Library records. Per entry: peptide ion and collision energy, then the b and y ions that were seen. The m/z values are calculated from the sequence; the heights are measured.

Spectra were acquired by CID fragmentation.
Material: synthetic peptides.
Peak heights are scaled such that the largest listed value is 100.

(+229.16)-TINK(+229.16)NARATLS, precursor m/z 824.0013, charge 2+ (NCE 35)
- 771.480; 100 <b10 2+>
- 714.938; 59 <b9 2+>
- 628.896; 33 <b7 2+>
- 664.414; 12 <b8 2+>
- 1203.701; 11 <y9>
- 732.400; 9 <y7>
- 1316.785; 9 <y10>
- 658.896; 8 <y10 2+>
- 618.357; 7 <y6>
- 1029.646; 7 <b5>
- 915.603; 6 <b4>
- 331.218; 5 <b1>
- 444.302; 5 <b2>
- 1089.658; 5 <y8>
- 515.326; 4 <b5 2+>
- 547.320; 4 <y5>
- 550.845; 4 <b6 2+>
- 602.354; 4 <y9 2+>
- 545.333; 3 <y8 2+>
- 558.345; 3 <b3>
- 1100.683; 3 <b6>
- 1428.869; 2 <b9>

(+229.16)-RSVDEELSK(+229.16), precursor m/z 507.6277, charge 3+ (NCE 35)
- 344.203; 100 <b4 2+>
- 473.303; 38 <b2>
- 463.308; 31 <y2>
- 834.477; 26 <y5>
- 408.724; 19 <b5 2+>
- 529.788; 18 <b7 2+>
- 576.392; 15 <y3>
- 376.276; 14 <y1>
- 705.434; 8 <y4>
- 475.256; 5 <y6 2+>
- 573.304; 5 <b8 2+>
- 237.155; 4 <b2 2+>
- 687.399; 4 <b4>
- 816.441; 4 <b5>
- 386.271; 3 <b1>
- 193.639; 2 <b1 2+>
- 286.690; 2 <b3 2+>
- 417.742; 2 <y5 2+>
- 568.306; 2 <y8 2+>
- 572.372; 2 <b3>
- 945.484; 2 <b6>
- 288.700; 1 <y3 2+>
- 353.221; 1 <y4 2+>

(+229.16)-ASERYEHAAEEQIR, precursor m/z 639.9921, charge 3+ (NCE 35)
- 816.421; 100 <y7>
- 483.248; 60 <b6 2+>
- 687.336; 53 <b10 2+>
- 751.857; 38 <b11 2+>
- 953.480; 33 <y8>
- 551.778; 27 <b7 2+>
- 701.347; 27 <y11 2+>
- 745.384; 26 <y6>
- 872.429; 26 <b13 2+>
- 545.304; 25 <y4>
- 587.296; 22 <b8 2+>
- 622.815; 21 <b9 2+>
- 416.262; 19 <y3>
- 623.297; 18 <y10 2+>
- 337.677; 17 <y5 2+>
- 517.282; 15 <b3>
- 674.347; 13 <y5>
- 809.384; 13 <y13 2+>
- 477.244; 8 <y8 2+>
- 673.383; 8 <b4>
- 418.727; 6 <b5 2+>
- 388.239; 5 <b2>
- 1245.586; 5 <y10>
- 836.446; 4 <b5>
- 301.207; 3 <b1>
- 1082.522; 3 <y9>
- 288.203; 2 <y2>
- 541.765; 2 <y9 2+>
- 965.489; 2 <b6>
- 408.714; 1 <y7 2+>
- 765.868; 1 <y12 2+>

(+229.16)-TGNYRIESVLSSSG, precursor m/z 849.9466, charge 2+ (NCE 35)
- 812.431; 100 <b13 2+>
- 681.883; 25 <b10 2+>
- 725.399; 17 <b11 2+>
- 768.915; 17 <b12 2+>
- 625.341; 14 <b9 2+>
- 532.290; 9 <b7 2+>
- 821.447; 7 <b5>
- 575.806; 5 <b8 2+>
- 1249.674; 5 <b9>
- 1063.573; 4 <b7>
- 1368.675; 4 <y13>
- 1362.758; 3 <b10>
- 502.282; 2 <b3>
- 517.777; 2 <y10 2+>
- 665.346; 2 <b4>
- 1034.548; 2 <y10>
- 1150.605; 2 <b8>
- 331.218; 1 <b1>
- 450.219; 1 <y5>
- 549.288; 1 <y6>
- 656.331; 1 <y12 2+>
- 684.841; 1 <y13 2+>
- 1197.611; 1 <y11>
- 1449.790; 1 <b11>

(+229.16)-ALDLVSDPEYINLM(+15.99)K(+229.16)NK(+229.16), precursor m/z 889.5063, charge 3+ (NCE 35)
- 862.495; 100 <y10 2+>
- 943.530; 82 <b7>
- 529.318; 32 <b3>
- 1069.600; 32 <y14 2+>
- 741.471; 14 <b5>
- 963.524; 14 <y12 2+>
- 642.402; 9 <b4>
- 1013.058; 9 <y13 2+>
- 1169.625; 9 <b9>
- 749.447; 5 <y8 2+>
- 847.577; 5 <y3>
- 1127.114; 5 <y15 2+>
- 1221.739; 5 <y6>

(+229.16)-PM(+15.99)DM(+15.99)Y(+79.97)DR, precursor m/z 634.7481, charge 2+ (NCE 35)
- 589.285; 100 <b3>
- 680.211; 65 <y4>
- 1094.377; 33 <b6>
- 474.258; 9 <b2>
- 533.176; 5 <y3>
- 795.238; 5 <y5>
- 736.321; 4 <b4>
- 979.350; 3 <b5>
- 290.146; 2 <y2>
- 471.640; 2 <y6 2+>
- 942.273; 1 <y6>

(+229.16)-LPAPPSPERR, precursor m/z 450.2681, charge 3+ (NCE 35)
- 511.344; 100 <b3>
- 419.730; 44 <y7 2+>
- 166.114; 33 <y2 2+>
- 503.775; 26 <y9 2+>
- 343.254; 24 <b1>
- 557.315; 18 <y4>
- 279.161; 16 <y4 2+>
- 1018.577; 16 <b8>
- 175.119; 14 <y1>
- 440.307; 14 <b2>
- 741.400; 14 <y6>
- 587.843; 13 <b9 2+>
- 230.635; 11 <y3 2+>
- 644.347; 7 <y5>
- 331.220; 5 <y2>
- 371.204; 5 <y6 2+>
- 792.482; 4 <b6>
- 322.677; 2 <y5 2+>
- 608.397; 1 <b4>
- 838.453; 1 <y7>